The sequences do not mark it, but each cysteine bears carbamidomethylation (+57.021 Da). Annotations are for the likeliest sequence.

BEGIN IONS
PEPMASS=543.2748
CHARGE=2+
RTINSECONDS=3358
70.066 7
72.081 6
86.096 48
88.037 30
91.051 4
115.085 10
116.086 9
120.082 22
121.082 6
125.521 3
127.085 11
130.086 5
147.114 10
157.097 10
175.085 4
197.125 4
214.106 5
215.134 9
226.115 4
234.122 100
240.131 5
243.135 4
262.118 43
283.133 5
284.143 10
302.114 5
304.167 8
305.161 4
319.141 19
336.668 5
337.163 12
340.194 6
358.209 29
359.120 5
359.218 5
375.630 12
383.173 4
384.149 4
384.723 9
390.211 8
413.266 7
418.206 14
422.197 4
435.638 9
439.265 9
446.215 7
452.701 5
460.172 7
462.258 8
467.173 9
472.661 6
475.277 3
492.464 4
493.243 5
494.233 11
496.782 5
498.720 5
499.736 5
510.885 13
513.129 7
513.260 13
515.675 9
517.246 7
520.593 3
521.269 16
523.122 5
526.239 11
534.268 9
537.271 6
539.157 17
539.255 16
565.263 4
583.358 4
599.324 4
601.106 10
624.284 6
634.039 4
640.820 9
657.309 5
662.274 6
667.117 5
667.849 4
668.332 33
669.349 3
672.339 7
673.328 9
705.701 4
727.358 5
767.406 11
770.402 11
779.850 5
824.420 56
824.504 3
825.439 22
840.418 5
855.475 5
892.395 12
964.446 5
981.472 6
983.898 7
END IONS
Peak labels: y1 at 147.114, y3 at 358.209, y4 at 521.269, y5 at 668.332, y6 at 767.406, y7 at 824.420, b2 at 262.118, b3 at 319.141, b4 at 418.206, y1-NH3 at 130.086, y3-H2O at 340.194, b3-NH3 at 302.114, a2 at 234.122, a4 at 390.211, parent-H2O 2+ at 534.268, internal FGV at 304.167, Imm-P at 70.066, Imm-V at 72.081, Imm-F at 120.082
Assignment: NFGVFYPNK (confident)
PTMs: none; Molecular formula: C53H72N12O13; Theoretical neutral mass: 1084.5342 Da; Backbone bonds with an ion: 6 of 8; Precursor neutral mass: 1084.535 Da; Order not shown by the fragments: N1-F2, P7-N8

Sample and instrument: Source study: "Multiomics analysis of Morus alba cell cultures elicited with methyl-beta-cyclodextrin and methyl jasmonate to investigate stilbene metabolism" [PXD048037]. The sample was sourced from Morus alba. Sample conditions: material: suspension culture cells; extract: total protein, phenol extraction, tryptic digest. Proteins were cut into peptides with trypsin. Measured on 6550 iFunnel Q-TOF LC/MS (CID).